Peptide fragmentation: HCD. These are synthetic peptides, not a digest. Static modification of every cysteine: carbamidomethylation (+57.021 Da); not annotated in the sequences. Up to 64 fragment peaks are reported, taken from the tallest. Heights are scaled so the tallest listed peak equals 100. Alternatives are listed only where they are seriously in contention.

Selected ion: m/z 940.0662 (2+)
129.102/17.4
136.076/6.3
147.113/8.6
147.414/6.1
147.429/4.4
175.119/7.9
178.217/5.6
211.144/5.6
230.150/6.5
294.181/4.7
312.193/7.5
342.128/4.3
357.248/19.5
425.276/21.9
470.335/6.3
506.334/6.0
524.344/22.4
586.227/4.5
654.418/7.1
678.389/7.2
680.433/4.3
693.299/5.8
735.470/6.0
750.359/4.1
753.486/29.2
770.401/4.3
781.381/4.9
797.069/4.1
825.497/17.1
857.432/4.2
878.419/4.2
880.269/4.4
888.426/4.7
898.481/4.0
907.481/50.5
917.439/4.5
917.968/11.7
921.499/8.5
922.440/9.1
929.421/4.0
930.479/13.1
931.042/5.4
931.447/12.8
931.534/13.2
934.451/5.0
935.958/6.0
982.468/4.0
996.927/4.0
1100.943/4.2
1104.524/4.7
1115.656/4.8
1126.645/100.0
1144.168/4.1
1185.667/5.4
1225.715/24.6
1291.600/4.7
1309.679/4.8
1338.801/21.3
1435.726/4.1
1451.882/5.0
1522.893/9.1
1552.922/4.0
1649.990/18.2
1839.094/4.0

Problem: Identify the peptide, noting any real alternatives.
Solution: TKPTILVPSNSGTLLPLK
Match confidence: 0.99
Runners-up: nothing close

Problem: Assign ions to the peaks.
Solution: 129.10 = y1-H2O | 147.11 = y1 | 211.14 = internal LP | 230.15 = b2 | 294.18 = internal PTI-H2O | 312.19 = internal PTI | 357.25 = y3 | 425.28 = internal PTIL | 470.34 = y4 | 524.34 = internal PTILV | 654.42 = b6 | 735.47 = b7-H2O | 753.49 = b7 | 825.50 = y16^2 | 1126.65 = y11 | 1225.72 = y12 | 1338.80 = y13 | 1451.88 = y14 | 1522.89 = b15 | 1552.92 = y15 | 1649.99 = y16

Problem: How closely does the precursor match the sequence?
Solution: m/z (calc) = 940.0668; error = -0.6 ppm.

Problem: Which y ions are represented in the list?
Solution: y1, y3, y4, y11, y12, y13, y14, y15 and y16.

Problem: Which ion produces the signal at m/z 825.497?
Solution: m/z 825.497 is labelled y16^2, which refers to the last 16 residues (PTILVPSNSGTLLPLK), charge 2+.

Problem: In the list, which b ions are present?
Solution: b2, b6, b7 and b15.